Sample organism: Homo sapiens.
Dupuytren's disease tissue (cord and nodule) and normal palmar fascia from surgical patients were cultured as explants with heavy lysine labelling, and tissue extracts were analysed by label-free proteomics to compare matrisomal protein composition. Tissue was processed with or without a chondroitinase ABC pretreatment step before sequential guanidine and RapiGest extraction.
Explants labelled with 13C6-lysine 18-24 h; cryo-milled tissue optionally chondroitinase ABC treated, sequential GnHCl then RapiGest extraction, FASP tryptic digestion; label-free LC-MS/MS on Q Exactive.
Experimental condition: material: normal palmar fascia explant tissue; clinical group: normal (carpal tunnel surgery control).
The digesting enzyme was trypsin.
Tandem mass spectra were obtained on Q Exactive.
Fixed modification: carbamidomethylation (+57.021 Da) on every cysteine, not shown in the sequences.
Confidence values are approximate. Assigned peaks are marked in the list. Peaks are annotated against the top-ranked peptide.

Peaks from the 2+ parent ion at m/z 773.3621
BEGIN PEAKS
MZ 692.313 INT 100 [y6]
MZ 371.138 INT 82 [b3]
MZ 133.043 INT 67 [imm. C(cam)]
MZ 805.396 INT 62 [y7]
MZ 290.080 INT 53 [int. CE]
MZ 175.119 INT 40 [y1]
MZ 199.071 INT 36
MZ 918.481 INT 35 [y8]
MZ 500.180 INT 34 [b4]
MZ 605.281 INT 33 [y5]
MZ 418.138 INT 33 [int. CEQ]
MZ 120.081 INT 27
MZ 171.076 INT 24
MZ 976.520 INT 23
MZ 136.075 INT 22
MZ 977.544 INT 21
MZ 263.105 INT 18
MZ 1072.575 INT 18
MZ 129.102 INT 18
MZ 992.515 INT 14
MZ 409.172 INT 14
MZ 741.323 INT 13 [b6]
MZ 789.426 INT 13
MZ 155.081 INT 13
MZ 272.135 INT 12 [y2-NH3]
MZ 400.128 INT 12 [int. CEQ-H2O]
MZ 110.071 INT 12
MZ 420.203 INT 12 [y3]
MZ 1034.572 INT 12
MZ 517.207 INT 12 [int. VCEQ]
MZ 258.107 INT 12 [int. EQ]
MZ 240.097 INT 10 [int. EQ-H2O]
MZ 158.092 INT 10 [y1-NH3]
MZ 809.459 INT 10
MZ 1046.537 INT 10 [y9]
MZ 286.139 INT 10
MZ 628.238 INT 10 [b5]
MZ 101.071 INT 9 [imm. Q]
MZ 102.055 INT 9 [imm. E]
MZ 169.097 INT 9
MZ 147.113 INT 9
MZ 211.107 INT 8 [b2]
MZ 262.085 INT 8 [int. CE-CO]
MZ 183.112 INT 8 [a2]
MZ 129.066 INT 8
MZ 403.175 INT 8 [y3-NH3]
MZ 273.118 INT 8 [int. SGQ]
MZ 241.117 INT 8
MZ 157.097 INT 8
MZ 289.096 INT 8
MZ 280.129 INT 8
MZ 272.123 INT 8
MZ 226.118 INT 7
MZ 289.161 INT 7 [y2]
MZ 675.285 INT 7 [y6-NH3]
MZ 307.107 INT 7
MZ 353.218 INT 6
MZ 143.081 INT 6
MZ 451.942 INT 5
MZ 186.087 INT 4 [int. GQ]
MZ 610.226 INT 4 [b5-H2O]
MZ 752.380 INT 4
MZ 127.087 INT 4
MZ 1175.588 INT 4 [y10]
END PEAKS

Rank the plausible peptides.
[-17.0265]-QVCEQLISGQMNR
Estimated confidence: 0.99

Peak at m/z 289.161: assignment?
m/z 289.161 = y2; the last 2 residues (NR), charge 1+.

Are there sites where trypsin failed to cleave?
None were missed.